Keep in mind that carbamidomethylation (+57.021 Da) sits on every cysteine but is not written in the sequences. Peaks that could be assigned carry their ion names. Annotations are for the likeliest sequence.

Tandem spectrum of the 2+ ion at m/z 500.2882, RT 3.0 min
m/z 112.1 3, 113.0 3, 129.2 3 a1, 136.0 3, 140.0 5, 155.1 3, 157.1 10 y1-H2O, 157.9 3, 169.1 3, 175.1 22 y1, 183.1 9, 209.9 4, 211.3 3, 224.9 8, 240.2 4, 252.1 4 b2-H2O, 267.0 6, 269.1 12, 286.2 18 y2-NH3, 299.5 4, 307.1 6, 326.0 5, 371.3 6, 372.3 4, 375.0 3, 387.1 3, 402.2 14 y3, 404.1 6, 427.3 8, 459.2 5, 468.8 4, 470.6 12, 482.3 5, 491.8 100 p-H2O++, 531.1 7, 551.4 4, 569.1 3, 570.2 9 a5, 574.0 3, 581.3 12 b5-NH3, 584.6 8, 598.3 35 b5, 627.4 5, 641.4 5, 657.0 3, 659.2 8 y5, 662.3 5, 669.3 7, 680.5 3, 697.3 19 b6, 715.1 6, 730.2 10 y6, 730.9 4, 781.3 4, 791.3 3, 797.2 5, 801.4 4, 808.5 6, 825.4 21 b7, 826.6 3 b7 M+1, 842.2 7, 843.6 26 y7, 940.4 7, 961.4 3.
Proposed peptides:
1. RIAQEVQR 99%
Modifications: none | Formula: C41H74N16O13 | Theoretical neutral mass: 998.5621 Da | Share of listed intensity explained: 56% | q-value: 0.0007 | Observed mass: 998.562 Da

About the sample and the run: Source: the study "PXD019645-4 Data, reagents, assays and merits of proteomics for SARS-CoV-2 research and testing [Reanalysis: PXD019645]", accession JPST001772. Proteins were subjected to digestion with trypsin. Acquisition instrument: Orbitrap Fusion Lumos. Fragment tolerance: 0.5 m/z.